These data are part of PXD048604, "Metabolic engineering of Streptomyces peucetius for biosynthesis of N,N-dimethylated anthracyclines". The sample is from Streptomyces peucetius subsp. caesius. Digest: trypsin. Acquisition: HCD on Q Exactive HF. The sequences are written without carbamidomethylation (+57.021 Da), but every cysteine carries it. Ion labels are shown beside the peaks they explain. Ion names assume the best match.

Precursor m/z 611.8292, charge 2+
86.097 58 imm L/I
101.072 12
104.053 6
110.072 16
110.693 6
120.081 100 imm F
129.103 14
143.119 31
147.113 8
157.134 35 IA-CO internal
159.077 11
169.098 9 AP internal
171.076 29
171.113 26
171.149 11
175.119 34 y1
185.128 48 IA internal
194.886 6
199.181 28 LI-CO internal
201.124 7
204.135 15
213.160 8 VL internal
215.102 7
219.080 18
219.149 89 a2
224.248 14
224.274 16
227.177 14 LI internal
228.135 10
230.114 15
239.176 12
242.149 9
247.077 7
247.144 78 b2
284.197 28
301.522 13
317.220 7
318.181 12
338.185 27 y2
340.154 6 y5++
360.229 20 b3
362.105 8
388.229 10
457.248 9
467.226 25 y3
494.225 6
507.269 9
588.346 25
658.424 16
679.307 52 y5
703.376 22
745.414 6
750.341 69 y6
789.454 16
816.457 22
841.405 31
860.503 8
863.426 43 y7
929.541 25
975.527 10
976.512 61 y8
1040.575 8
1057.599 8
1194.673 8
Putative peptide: FVLIAPDEYR
Probability: 99%
Formula: C58H87N13O16; Calculated monoisotopic mass: 1221.6394 Da; Error: +3.7 ppm; Intensity explained: 57%; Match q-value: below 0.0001; Order not fixed by the main ion series: F1-V2, P6-D7